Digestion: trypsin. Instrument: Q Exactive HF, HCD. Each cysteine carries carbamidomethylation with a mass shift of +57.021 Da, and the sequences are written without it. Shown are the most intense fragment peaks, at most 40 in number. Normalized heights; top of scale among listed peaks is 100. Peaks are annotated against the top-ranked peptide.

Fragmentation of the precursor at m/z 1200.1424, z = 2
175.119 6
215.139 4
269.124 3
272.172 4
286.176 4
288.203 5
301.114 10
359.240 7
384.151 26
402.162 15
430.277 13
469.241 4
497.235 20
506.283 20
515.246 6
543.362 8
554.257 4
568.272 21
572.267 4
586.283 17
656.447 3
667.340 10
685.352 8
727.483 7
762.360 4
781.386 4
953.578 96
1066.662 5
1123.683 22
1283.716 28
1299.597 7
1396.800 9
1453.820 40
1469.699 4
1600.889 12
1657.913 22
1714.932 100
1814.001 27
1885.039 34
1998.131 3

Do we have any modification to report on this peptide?
None to report.

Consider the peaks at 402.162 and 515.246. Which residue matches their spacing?
Here the gap is 113.084, a match for leucine or isoleucine (L/I) with its residue mass of 113.084.

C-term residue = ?
Arginine [R].

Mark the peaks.
y1 175.12
y2 288.20
y3 359.24
y4 430.28
y5 543.36
y6 656.45
y7 727.48
y9 953.58
y10 1066.66
y11 1123.68
y12 1283.72
y13 1396.80
y14 1453.82
y15 1600.89
y16 1657.91
y17 1714.93
y18 1814.00
y19 1885.04
y20 1998.13
b3 301.11
b4 402.16
b5 515.25
b6 586.28
b7 685.35
b4-H2O 384.15
b5-H2O 497.24
b6-H2O 568.27
b7-H2O 667.34
b9-H2O 781.39
internal-TI 215.14
internal-TIA 286.18

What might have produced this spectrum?
DGQTIAVGGFGLCGIPEALIAALR
Chance of being right: 0.99
Other contenders: none in contention

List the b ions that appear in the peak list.
b3, b4, b5, b6 and b7.

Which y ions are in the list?
y1, y2, y3, y4, y5, y6, y7, y9, y10, y11, y12, y13, y14, y15, y16, y17, y18, y19 and y20.